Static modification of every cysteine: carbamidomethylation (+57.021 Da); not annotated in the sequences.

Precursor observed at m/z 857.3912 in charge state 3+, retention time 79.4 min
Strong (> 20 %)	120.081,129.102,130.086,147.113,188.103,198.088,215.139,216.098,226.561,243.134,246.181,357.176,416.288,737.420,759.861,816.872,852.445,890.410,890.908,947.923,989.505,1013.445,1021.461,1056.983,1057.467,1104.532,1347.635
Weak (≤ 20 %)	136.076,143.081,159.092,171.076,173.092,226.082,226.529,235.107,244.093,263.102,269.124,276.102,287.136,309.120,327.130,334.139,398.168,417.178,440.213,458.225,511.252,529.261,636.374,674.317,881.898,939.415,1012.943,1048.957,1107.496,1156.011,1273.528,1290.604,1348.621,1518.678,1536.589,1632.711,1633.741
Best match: LENTAFDFNGNGWDHDTGYGLVK, 99%
Molecular formula: C115H160N30O38 | Mass error: +0.3 ppm | Intensity explained: 80% | Bond coverage: 18 of 22 | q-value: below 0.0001 | Source protein: Fervidolysin (fls, Q93LQ6) | Residues: 438-460 | Species: Fervidobacterium pennivorans | Neutral mass: 2569.152 Da | Residues whose order the peaks leave open: L1-E2, G10-N11, G18-Y19, G20-L21
Identified fragments: Imm-F (120.081); y_1-18 (129.102); y_1-17 (130.086); Imm-Y (136.076); y_1 (147.113); Imm-W (159.092); TA internal (173.092); NT-28 internal (188.103); NT-18 internal (198.088); a_2 (215.139); NT internal (216.098); EN-18 internal (226.082); FD-28 internal (235.107); b_2 (243.134); EN internal (244.093); y_2 (246.181); FD internal (263.102); NTA-18 internal (269.124); NTA internal (287.136); AFD internal (334.139); b_3 (357.176); y_4 (416.288); b_4-18 (440.213); b_4 (458.225); b_5-18 (511.252); b_5 (529.261); y_6 (636.374); y_12^2 (674.317); y_7 (737.420); y_14^2 (759.861); y_15^2 (816.872); y_8 (852.445); y_16-17^2 (881.898); y_16^2 (890.410); y_16^2 13C (890.908); y_17-17^2 (939.415); y_17^2 (947.923); y_9 (989.505); y_18-17^2 (1012.943); y_18-17^2 13C (1013.445); y_18^2 (1021.461); y_19^2 (1056.983); y_10 (1104.532); y_20^2 (1107.496); y_21-17^2 (1156.011); y_11 (1290.604); y_12 (1347.635)

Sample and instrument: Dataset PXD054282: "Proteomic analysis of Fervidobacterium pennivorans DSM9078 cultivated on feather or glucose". Organism of origin: Fervidobacterium pennivorans DSM 9078. Sample details: strain: DSM 9078; genome: CP003260. enzyme=trypsin. Spectra from Orbitrap Exploris 480.